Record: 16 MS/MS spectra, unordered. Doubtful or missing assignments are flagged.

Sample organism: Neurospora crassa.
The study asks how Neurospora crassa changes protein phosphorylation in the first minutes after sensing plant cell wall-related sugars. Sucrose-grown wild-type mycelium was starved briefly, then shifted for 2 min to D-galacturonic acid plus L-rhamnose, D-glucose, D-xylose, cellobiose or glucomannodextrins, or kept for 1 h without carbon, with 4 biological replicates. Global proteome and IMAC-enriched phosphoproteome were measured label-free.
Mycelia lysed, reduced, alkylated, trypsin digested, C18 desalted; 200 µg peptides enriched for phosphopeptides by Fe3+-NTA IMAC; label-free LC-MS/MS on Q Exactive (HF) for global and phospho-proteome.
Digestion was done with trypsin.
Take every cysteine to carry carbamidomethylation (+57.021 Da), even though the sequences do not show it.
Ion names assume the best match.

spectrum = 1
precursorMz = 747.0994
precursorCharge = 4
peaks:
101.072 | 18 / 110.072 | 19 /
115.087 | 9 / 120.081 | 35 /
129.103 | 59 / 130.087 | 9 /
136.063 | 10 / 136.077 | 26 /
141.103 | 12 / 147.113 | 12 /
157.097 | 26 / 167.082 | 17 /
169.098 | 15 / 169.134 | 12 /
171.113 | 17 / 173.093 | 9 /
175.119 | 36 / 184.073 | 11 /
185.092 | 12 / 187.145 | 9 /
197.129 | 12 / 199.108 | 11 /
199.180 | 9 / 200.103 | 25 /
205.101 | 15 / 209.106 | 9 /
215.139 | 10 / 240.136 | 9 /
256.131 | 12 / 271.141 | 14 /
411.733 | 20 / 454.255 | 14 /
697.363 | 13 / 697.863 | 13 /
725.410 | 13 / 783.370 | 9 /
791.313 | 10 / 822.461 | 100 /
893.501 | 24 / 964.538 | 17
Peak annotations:
* 175.119 = y1
* 454.255 = y4
* 725.410 = y7
* 822.461 = y8
* 411.733 = y8++
* 893.501 = y9
* 964.538 = y10
* 185.092 = b2-CH4SO
* 791.313 = b8-H2O
* 240.136 = internal AAP
* 256.131 = internal APS
* 271.141 = internal AQA
* 101.072 = Q immonium
* 110.072 = H immonium
* 136.077 = Y immonium
Peptide candidates:
1. TM[+15.9949]MDGGSLPS[+79.9663]PTYTATIAQAAPSAIAAHR selected as M+2 (less likely, 15%)
2. TMM[+15.9949]DGGS[+79.9663]LPSPTYTATIAQAAPSAIAAHR selected as M+2 (less likely, 15%)
3. T[+79.9663]M[+15.9949]MDGGSLPSPTYTATIAQAAPSAIAAHR selected as M+2 (less likely, 10%)
4. TM[+15.9949]MDGGS[+79.9663]LPSPTYTATIAQAAPSAIAAHR selected as M+2 (less likely, 10%)
Positional isomers that this scan does not fully resolve.

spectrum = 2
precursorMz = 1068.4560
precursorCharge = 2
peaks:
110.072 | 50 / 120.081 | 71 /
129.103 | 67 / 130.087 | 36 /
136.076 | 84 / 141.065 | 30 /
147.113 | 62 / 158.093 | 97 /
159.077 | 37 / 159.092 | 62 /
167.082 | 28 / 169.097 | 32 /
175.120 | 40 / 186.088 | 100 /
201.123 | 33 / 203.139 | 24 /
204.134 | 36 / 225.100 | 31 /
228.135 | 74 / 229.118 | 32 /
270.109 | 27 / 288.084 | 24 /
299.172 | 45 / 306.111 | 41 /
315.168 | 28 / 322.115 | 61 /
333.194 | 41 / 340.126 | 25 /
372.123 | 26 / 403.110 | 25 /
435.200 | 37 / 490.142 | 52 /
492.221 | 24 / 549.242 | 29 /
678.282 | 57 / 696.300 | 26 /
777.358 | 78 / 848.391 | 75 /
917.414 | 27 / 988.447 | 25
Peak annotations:
* 203.139 = y2
* 299.172 = y3-H2O
* 322.115 = b3-H3PO4
* 435.200 = b4-H3PO4
* 492.221 = b5-H3PO4
* 549.242 = b6-H3PO4
* 678.282 = b7-H3PO4
* 777.358 = b8-H3PO4
* 848.391 = b9-H3PO4
* 228.135 = internal LGG
* 288.084 = internal DGD
* 403.110 = internal DGDD
* 110.072 = H immonium
Peptide candidates:
1. S[+79.9663]HDLGGEVASASDGDDLLNAL (highly likely, 85%)
Modifications: phosphorylation on S1; Theoretical neutral mass: 2134.9056 Da; Source protein: Amino acid permease (NCU05776, V5IKP7)

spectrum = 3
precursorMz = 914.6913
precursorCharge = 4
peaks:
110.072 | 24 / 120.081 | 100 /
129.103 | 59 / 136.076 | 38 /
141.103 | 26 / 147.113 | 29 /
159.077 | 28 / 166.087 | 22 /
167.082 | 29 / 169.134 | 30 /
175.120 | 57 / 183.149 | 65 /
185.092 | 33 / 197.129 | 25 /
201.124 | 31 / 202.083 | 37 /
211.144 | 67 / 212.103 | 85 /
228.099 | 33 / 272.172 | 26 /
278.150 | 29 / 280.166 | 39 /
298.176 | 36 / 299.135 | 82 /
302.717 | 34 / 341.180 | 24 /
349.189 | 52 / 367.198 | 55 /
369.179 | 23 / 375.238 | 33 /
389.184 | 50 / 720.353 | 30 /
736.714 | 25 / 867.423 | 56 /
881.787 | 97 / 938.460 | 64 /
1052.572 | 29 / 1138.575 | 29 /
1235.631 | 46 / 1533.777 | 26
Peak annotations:
* 175.120 = y1
* 375.238 = y3
* 720.353 = y6
* 867.423 = y7
* 938.460 = y8
* 1138.575 = y10
* 1235.631 = y11
* 1533.777 = y14
* 159.077 = b2
* 228.099 = b3-H3PO4
* 341.180 = b4-H3PO4
* 280.166 = internal SIP-H2O
* 298.176 = internal SIP
* 299.135 = internal PNS
* 110.072 = H immonium
* 120.081 = F immonium
Peptide candidates:
1. SAS[+79.9663]LTTMLDVHSNSIPLSSVPNSPSIAFTEDLSR selected as M+2 (less likely, 30%)
2. SASLTTMLDVHSNS[+79.9663]IPLSSVPNSPSIAFTEDLSR selected as M+2 (less likely, 15%)
3. SASLTTMLDVHS[+79.9663]NSIPLSSVPNSPSIAFTEDLSR selected as M+2 (less likely, 10%)
4. SASLTT[+79.9663]MLDVHSNSIPLSSVPNSPSIAFTEDLSR selected as M+2 (less likely, 10%)
Positional isomers that this scan does not fully resolve.

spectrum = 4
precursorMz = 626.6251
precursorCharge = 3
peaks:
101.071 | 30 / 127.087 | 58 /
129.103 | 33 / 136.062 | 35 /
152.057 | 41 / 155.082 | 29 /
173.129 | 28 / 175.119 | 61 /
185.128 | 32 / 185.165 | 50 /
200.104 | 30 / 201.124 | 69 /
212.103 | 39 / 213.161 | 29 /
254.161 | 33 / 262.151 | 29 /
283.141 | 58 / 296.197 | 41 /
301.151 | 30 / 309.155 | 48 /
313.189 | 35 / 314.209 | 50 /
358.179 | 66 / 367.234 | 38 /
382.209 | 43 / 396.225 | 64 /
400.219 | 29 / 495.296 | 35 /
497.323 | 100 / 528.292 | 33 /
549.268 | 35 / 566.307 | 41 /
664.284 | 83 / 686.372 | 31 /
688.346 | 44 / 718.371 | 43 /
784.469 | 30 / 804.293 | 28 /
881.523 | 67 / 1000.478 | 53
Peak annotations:
* 175.119 = y1
* 1000.478 = y9
* 549.268 = y10++
* 358.179 = y3-NH3
* 664.284 = b6-H2O
Peptide candidates:
1. RSSLAS[+79.9663]PPPADENVAER selected as M+2 (less likely, 15%)
2. RNSRSSLGAHS[+79.9663]TSGSHR selected as M+1 (less likely, 10%)
3. RSS[+79.9663]LASPPPADENVAER selected as M+2 (less likely, 5%)
4. RS[+79.9663]SLASPPPADENVAER selected as M+2 (less likely, 5%)

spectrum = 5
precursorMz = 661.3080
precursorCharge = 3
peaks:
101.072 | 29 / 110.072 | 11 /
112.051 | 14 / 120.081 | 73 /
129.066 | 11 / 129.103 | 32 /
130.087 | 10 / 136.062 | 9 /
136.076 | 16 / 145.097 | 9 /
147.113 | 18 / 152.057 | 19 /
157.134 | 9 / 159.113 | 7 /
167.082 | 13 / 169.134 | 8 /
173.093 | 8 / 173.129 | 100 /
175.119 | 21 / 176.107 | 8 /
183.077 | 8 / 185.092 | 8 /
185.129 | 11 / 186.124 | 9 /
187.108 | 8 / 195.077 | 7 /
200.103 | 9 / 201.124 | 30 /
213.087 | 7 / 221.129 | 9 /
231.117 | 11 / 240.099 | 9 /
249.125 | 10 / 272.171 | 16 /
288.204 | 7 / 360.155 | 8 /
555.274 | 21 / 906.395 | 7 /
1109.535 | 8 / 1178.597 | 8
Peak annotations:
* 147.113 = y1
* 201.124 = b2
* 129.103 = y1-H2O
* 130.087 = y1-NH3
* 1178.597 = y10-H3PO4
* 173.129 = a2
* 101.072 = Q immonium
* 110.072 = H immonium
* 120.081 = F immonium
Peptide candidates:
1. TVFTEQPS[+79.9663]PEFHQQVK (less likely, 35%)

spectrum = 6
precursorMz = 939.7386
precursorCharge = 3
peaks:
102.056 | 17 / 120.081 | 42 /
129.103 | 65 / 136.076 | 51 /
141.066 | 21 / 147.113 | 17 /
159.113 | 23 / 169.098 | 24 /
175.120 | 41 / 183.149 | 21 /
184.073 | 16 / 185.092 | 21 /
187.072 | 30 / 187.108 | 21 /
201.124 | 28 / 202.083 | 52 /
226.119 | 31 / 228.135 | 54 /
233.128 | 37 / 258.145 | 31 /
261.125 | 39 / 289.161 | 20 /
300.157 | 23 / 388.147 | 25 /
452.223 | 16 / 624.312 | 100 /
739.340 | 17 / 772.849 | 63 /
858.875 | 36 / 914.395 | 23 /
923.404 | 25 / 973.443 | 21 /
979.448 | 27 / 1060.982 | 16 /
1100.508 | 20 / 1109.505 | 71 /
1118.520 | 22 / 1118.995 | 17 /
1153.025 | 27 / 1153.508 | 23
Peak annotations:
* 175.120 = y1
* 289.161 = y3
* 452.223 = y4
* 624.312 = y6
* 739.340 = y7
* 973.443 = y9
* 187.072 = b2
* 300.157 = b3
* 772.849 = y15-H3PO4++
* 858.875 = y17-H3PO4++
* 979.448 = y19-H3PO4++
* 1060.982 = y20-H3PO4++
* 1109.505 = y21-H3PO4++
* 1153.025 = y22-H3PO4++
* 184.073 = internal NS-H2O
* 185.092 = internal SP
* 202.083 = internal NS
* 228.135 = internal IN
* 233.128 = internal PY-CO
* 261.125 = internal PY
* 120.081 = F immonium
* 136.076 = Y immonium
Peptide candidates:
1. ADINSPYLQGDGRGST[+79.9663]MSFDTAYGGR selected as M+1 (about even, 50%)
2. ADINSPYLQGDGRGS[+79.9663]TMSFDTAYGGR selected as M+1 (about even, 40%)
3. ADINSPYLQGDGRGSTMS[+79.9663]FDTAYGGR selected as M+1 (less likely, 5%)
Positional isomers that this scan does not fully resolve.
Source protein: Glucan synthesis regulatory protein (cot-2, P38678)

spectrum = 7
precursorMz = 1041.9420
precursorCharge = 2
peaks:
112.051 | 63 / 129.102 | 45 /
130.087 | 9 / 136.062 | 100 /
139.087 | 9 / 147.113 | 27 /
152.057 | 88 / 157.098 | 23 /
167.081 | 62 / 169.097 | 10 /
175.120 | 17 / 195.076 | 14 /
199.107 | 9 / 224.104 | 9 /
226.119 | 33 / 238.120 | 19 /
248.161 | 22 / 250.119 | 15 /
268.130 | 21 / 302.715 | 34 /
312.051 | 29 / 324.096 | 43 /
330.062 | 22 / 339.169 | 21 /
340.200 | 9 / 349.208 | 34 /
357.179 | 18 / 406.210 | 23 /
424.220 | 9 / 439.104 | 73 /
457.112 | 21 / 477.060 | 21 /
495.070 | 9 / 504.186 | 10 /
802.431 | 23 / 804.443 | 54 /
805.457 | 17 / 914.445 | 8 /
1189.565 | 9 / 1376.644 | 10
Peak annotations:
* 175.120 = y1
* 914.445 = y9
* 1189.565 = y12
* 238.120 = b3-H2O
Peptide candidates:
1. ASPGPS[+79.9663]EADSSTGPGPYGPNR selected as M+2 (less likely, 15%)
2. AS[+79.9663]PGPSEADSSTGPGPYGPNR selected as M+2 (less likely, 10%)
3. ASPGPSEADS[+79.9663]STGPGPYGPNR selected as M+2 (less likely, 10%)
4. ASPGPSEADSST[+79.9663]GPGPYGPNR selected as M+2 (less likely, 10%)
Positional isomers that this scan does not fully resolve.

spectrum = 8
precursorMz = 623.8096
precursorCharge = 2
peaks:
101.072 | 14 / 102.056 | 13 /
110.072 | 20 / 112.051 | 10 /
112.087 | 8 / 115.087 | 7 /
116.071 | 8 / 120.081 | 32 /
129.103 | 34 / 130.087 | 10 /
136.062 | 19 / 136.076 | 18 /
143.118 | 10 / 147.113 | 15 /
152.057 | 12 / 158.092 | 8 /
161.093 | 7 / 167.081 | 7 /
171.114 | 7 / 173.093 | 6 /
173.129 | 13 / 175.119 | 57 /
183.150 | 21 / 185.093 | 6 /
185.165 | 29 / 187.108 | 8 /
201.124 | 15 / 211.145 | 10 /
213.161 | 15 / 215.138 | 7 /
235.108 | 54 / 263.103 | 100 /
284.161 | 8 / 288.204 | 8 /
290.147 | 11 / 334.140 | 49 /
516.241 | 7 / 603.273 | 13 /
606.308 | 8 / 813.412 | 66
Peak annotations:
* 175.119 = y1
* 290.147 = y2
* 516.241 = y4
* 603.273 = y5
* 813.412 = y7
* 263.103 = b2
* 334.140 = b3
* 158.092 = y1-NH3
* 235.108 = a2
* 143.118 = internal AV-CO
* 167.081 = internal SP-H2O
* 171.114 = internal AV
* 173.129 = internal IS-CO
* 183.150 = internal PI-CO
* 185.093 = internal SP
* 201.124 = internal IS
* 211.145 = internal PI
* 102.056 = E immonium
* 112.087 = R-NH3 immonium
* 120.081 = F immonium
Peptide candidates:
1. DFAVPISPEDR selected as M+1 (almost certain, 99%)
Modifications: none; Theoretical neutral mass: 1244.6037 Da; Source protein: Pyridine nucleotide-disulfide oxidoreductase (ndi-1, Q7RXQ5)

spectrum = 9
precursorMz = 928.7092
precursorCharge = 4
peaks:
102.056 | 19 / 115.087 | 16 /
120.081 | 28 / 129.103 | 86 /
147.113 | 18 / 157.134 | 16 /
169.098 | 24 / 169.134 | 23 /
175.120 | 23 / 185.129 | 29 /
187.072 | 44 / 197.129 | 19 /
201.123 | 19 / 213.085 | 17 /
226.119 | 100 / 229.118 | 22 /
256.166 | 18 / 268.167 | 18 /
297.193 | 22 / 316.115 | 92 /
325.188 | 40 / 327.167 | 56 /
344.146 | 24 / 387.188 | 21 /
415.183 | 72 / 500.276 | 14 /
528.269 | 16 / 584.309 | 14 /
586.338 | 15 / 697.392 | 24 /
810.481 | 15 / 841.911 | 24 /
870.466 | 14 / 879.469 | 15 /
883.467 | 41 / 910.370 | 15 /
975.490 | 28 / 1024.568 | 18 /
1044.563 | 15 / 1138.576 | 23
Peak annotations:
* 147.113 = y1
* 187.072 = b2
* 316.115 = b3
* 415.183 = b4
* 528.269 = b5
* 129.103 = y1-H2O
* 841.911 = y16-H3PO4++
* 975.490 = y19-H3PO4++
* 1138.576 = y22-H3PO4++
* 387.188 = a4
* 500.276 = a5
* 226.119 = internal PGA
* 268.167 = internal IPG
* 325.188 = internal PGAV
* 327.167 = internal PQT
* 344.146 = internal DEV
* 102.056 = E immonium
Peptide candidates:
1. ADEVIPGAVSTALLPQTPVAPESESEPSRPAT[+79.9663]ATNK selected as M+1 (less likely, 20%)
2. ADEVIPGAVSTALLPQTPVAPESESEPS[+79.9663]RPATATNK selected as M+1 (less likely, 20%)
3. ADEVIPGAVSTALLPQTPVAPESESEPSRPATAT[+79.9663]NK selected as M+1 (less likely, 15%)
4. ADEVIPGAVSTALLPQTPVAPESES[+79.9663]EPSRPATATNK selected as M+1 (less likely, 10%)
Positional isomers that this scan does not fully resolve.

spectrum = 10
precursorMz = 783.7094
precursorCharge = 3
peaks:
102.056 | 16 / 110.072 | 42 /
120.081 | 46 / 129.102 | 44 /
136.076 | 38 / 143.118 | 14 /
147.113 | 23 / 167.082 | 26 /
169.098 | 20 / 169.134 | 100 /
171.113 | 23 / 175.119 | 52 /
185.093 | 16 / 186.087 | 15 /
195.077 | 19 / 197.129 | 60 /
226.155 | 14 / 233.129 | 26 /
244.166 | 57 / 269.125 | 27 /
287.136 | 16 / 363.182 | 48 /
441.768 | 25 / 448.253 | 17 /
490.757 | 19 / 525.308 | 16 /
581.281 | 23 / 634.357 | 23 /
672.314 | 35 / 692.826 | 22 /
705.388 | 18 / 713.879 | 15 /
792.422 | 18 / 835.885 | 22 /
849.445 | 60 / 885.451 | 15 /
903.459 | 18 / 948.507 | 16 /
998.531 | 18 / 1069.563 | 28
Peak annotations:
* 175.119 = y1
* 448.253 = y4
* 634.357 = y6
* 705.388 = y7
* 792.422 = y8
* 849.445 = y9
* 948.507 = y10
* 197.129 = b2
* 169.134 = a2
* 102.056 = E immonium
* 110.072 = H immonium
Peptide candidates:
1. PVLET[+79.9663]QHAATGSEVGSASVSVSR (more likely than not, 80%)
2. PVLETQHAAT[+79.9663]GSEVGSASVSVSR (less likely, 5%)
Positional isomers that this scan does not fully resolve.
Source protein: Mitochondrial ribosomal protein subunit S4 (NCU10311, A7UXE7)

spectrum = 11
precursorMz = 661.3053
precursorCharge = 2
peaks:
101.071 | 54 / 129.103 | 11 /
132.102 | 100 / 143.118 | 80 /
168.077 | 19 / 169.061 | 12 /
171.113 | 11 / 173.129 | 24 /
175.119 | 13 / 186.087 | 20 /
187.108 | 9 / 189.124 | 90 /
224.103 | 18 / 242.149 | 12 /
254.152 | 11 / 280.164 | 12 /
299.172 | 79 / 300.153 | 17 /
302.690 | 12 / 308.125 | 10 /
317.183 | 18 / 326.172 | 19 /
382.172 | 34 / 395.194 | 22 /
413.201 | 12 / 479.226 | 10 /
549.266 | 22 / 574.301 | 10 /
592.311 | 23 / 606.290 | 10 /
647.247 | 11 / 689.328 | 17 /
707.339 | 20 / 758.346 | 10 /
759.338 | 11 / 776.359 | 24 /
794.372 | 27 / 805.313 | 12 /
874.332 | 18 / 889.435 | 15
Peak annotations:
* 132.102 = y1
* 189.124 = y2
* 317.183 = y3
* 805.313 = b8
* 171.113 = y2-H2O
* 299.172 = y3-H2O
* 300.153 = y3-NH3
* 382.172 = b5-H3PO4
* 479.226 = b6-H3PO4
* 592.311 = b7-H3PO4
* 707.339 = b8-H3PO4
* 794.372 = b9-H3PO4
* 874.332 = b9-H2O
* 326.172 = internal PLD
* 413.201 = internal PLDS
* 647.247 = internal PGS[+79.9663]PLD
* 101.071 = Q immonium
Peptide candidates:
1. TGPGS[+79.9663]PLDSIQGL (highly likely, 90%)
2. T[+79.9663]GPGSPLDSIQGL (less likely, 5%)
Positional isomers that this scan does not fully resolve.
Modifications: phosphorylation on S5; Theoretical neutral mass: 1320.5963 Da; Source protein: Glycogen [starch] synthase (gsy-1, O93869)

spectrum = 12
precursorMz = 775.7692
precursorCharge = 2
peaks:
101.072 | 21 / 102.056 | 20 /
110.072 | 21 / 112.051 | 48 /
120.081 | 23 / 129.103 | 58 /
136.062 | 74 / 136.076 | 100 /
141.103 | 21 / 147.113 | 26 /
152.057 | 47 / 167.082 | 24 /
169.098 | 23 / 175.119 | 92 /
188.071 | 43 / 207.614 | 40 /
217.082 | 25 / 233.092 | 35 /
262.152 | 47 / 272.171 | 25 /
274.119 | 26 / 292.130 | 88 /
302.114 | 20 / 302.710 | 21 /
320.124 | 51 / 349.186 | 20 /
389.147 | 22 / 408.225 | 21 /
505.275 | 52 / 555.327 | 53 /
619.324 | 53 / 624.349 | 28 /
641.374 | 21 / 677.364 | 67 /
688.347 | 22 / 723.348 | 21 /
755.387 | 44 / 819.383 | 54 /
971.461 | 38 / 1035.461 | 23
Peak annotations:
* 175.119 = y1
* 262.152 = y2
* 349.186 = y3
* 505.275 = y5
* 723.348 = y7
* 102.056 = E immonium
Peptide candidates:
1. GS[+79.9663]DDEDESMGVSSR (more likely than not, 65%)
2. GSDDEDES[+79.9663]MGVSSR (less likely, 15%)
Positional isomers that this scan does not fully resolve.

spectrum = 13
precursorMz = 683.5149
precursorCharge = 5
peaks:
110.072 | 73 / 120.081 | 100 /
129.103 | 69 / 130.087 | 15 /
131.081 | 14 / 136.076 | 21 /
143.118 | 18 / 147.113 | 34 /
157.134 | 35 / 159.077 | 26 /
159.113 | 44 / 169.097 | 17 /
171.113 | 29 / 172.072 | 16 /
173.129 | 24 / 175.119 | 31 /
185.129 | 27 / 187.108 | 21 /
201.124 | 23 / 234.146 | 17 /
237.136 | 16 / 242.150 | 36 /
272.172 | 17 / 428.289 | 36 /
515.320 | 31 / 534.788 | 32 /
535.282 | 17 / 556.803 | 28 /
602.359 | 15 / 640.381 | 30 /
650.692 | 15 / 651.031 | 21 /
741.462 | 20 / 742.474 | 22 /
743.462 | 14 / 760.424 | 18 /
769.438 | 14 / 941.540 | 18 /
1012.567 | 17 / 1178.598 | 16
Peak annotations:
* 147.113 = y1
* 234.146 = y2
* 515.320 = y5
* 602.359 = y6
* 760.424 = y8
* 556.803 = y12++
* 172.072 = b2
* 129.103 = y1-H2O
* 130.087 = y1-NH3
* 201.124 = y4-NH3++
* 110.072 = H immonium
* 120.081 = F immonium
Peptide candidates:
1. GNDS[+79.9663]VSHANAFSLLADAGDHPGSPPSASASPALSK selected as M+1 (less likely, 20%)
2. GNDSVSHANAFSLLADAGDHPGS[+79.9663]PPSASASPALSK selected as M+1 (less likely, 15%)
3. GNDSVS[+79.9663]HANAFSLLADAGDHPGSPPSASASPALSK selected as M+1 (less likely, 15%)
4. GNDSVSHANAFS[+79.9663]LLADAGDHPGSPPSASASPALSK selected as M+1 (less likely, 10%)
Positional isomers that this scan does not fully resolve.

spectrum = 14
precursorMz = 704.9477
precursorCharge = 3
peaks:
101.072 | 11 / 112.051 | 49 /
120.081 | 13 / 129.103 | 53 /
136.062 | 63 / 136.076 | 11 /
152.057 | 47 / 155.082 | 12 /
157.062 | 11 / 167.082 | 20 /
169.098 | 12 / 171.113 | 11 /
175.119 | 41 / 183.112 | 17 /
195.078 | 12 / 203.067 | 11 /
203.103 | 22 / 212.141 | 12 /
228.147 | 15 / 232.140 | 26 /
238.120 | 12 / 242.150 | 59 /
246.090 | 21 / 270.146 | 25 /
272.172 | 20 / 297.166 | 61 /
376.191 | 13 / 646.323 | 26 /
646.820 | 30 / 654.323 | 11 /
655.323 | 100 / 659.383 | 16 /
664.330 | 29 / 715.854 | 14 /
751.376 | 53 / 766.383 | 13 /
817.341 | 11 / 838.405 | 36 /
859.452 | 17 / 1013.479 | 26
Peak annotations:
* 175.119 = y1
* 654.323 = y6
* 751.376 = y7
* 376.191 = y7++
* 838.405 = y8
* 157.062 = b2-H3PO4
* 270.146 = b3-H3PO4
* 120.081 = F immonium
Peptide candidates:
1. SS[+79.9663]LT[+79.9663]S[+79.9663]GSSSIKSPGFSTSR (less likely, 15%)
2. SS[+79.9663]LT[+79.9663]SGS[+79.9663]SSIKSPGFSTSR (less likely, 15%)
3. SS[+79.9663]LT[+79.9663]SGSSS[+79.9663]IKSPGFSTSR (less likely, 10%)
4. S[+79.9663]SLT[+79.9663]SGS[+79.9663]SSIKSPGFSTSR (less likely, 10%)
Positional isomers that this scan does not fully resolve.

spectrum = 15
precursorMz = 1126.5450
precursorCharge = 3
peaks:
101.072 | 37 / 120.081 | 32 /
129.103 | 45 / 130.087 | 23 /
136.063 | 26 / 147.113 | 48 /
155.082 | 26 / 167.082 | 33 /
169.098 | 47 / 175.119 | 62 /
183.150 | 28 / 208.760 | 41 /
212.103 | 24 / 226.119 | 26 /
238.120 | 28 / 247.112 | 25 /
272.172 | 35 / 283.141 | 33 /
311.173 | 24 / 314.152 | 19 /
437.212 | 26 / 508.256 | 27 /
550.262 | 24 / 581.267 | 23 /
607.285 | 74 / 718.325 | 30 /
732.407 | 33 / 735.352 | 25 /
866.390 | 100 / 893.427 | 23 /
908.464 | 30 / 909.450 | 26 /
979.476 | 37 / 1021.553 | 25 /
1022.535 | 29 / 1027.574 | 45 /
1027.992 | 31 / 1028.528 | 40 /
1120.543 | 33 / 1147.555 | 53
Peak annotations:
* 147.113 = y1
* 550.262 = y5
* 607.285 = y6
* 735.352 = y7
* 866.390 = y8
* 979.476 = y9
* 1147.555 = y11
* 129.103 = y1-H2O
* 130.087 = y1-NH3
* 238.120 = y4-H2O++
* 718.325 = y7-NH3
* 311.173 = b3-H2O
* 908.464 = b9-H2O
* 909.450 = b9-NH3
* 1021.553 = b10-H2O
* 1022.535 = b10-NH3
* 101.072 = a1
* 1120.543 = precursor-NH3+++
* 155.082 = internal PG
* 169.098 = internal PA
* 212.103 = internal GPG
* 283.141 = internal PGQ
* 437.212 = internal PGPGQ
* 508.256 = internal PGPGQA
Peptide candidates:
1. QLSIGNGQQIPGPGQASQTSLS[+79.9663]PAIMQGGSQMK selected as M+1 (about even, 45%)
2. QLSIGNGQQIPGPGQASQTS[+79.9663]LSPAIMQGGSQMK selected as M+1 (less likely, 10%)
Positional isomers that this scan does not fully resolve.

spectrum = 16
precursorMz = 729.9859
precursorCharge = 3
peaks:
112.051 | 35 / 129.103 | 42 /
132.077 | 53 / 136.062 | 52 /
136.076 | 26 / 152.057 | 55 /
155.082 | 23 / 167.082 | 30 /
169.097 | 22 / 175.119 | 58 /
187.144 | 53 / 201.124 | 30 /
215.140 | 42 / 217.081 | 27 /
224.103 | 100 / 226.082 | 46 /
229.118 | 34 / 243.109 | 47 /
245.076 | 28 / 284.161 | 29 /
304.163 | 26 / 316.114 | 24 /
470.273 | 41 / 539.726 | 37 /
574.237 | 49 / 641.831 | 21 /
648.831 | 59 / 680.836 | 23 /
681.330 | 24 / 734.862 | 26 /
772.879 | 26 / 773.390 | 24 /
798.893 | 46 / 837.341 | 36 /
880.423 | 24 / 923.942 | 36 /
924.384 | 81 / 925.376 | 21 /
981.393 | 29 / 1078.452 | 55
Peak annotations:
* 175.119 = y1
* 470.273 = y4
* 243.109 = b2
* 641.831 = y12-H3PO4++
* 734.862 = y14-H3PO4++
* 798.893 = y16-H3PO4++
* 880.423 = y17-H3PO4++
* 923.942 = y18-H3PO4++
* 226.082 = b2-NH3
* 136.076 = Y immonium
Peptide candidates:
1. NQSYGAGEGTDTVRS[+79.9663]NPPTR selected as M+1 (about even, 45%)
2. NQSYGAGEGT[+79.9663]DTVRSNPPTR selected as M+1 (less likely, 25%)
3. NQSYGAGEGTDT[+79.9663]VRSNPPTR selected as M+1 (less likely, 20%)
Positional isomers that this scan does not fully resolve.
Source protein: CLC channel protein (NCU00121, Q7RYK8)